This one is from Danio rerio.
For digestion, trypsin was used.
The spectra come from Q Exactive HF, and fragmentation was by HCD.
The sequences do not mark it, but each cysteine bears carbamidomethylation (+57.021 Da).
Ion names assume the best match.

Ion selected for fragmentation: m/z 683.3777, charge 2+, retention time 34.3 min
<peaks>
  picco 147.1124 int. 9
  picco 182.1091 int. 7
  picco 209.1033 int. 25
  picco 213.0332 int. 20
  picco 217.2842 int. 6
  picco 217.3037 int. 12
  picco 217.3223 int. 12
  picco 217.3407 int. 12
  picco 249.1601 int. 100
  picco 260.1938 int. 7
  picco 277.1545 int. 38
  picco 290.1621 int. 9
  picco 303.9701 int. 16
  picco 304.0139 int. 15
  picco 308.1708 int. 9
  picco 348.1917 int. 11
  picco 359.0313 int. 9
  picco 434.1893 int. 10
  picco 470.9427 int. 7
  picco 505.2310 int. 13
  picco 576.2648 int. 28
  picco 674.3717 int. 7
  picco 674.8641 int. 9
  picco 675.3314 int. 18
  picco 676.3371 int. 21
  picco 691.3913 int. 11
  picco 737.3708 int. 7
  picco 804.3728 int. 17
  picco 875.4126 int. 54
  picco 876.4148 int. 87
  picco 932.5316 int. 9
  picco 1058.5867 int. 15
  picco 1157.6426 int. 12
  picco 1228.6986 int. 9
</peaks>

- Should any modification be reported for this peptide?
  No reportable modification.

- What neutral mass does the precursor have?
  Evaluating 2 × (m/z − 1.00728) gives 1364.741 Da.

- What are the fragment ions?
  * 147.1124 = y1
* 260.1938 = y2
* 1058.5867 = y9
* 1157.6426 = y10
* 1228.6986 = y11
* 209.1033 = b2
* 308.1708 = b3
* 737.3708 = b7
* 290.1621 = b3-H2O
* 674.3717 = precursor-H2O(2+)
* 674.8641 = precursor-NH3(2+)

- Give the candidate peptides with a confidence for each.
  1. HAVTQAEIQQLK - 99%

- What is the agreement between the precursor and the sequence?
  Compared with the calculated m/z (683.3779), the error amounts to -0.3 ppm.

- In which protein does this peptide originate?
  Neurabin-2 (ppp1r9ba, A0AC58J1U2), residues 664 to 675 (shared; other genes: 1).

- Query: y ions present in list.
  y1, y2, y9, y10 and y11.

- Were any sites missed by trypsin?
  Missed sites: 0.